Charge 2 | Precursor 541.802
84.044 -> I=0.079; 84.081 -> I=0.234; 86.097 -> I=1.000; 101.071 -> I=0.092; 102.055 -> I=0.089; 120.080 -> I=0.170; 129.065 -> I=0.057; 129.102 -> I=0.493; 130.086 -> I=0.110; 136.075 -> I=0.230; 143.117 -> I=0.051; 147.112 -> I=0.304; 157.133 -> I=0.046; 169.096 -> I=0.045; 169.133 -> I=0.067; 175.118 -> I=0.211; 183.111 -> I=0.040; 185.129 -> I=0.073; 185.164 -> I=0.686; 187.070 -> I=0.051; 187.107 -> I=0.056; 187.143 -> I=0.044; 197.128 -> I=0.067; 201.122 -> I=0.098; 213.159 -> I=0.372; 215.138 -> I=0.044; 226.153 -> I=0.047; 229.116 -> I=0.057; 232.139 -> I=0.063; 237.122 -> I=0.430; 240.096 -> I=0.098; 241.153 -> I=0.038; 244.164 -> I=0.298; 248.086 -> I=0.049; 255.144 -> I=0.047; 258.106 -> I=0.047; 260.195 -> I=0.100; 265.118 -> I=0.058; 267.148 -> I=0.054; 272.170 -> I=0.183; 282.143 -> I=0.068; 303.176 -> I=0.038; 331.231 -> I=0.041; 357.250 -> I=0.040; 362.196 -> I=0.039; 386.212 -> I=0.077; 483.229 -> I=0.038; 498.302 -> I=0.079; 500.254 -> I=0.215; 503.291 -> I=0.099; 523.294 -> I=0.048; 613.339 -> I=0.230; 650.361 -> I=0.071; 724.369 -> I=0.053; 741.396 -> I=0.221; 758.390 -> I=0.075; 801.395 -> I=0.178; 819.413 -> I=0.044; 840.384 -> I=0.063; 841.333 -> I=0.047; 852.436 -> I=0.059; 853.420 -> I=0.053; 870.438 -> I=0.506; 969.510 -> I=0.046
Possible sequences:
#1 LVEQLNNPR: 0.99
Modified residues: none
Formula: C46H79N15O15
Calculated mass: 1081.5880 Da
Explained intensity: 50%
Cleavages seen: 8 of 8
Precursor neutral mass: 1081.589 Da
Order not shown by the fragments: none
Peak annotations: [(175.118, "y1 +R"), (272.170, "y2 +P"), (386.212, "y3 +N"), (500.254, "y4 +N"), (613.339, "y5 +L"), (741.396, "y6 +Q"), (870.438, "y7 +E"), (969.510, "y8 +V"), (213.159, "b2 +LV"), (255.144, "y2-NH3"), (483.229, "y4-NH3"), (724.369, "y6-NH3"), (185.164, "a2"), (201.122, "int(VE-CO)"), (229.116, "int(VE)"), (240.096, "int(EQ-H2O)"), (258.106, "int(EQ)"), (84.044, "Imm-E-H2O"), (86.097, "Imm-L/I"), (101.071, "Imm-Q"), (102.055, "Imm-E")]

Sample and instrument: Proteins were subjected to digestion with trypsin. Data were collected with HCD fragmentation on Q Exactive Plus.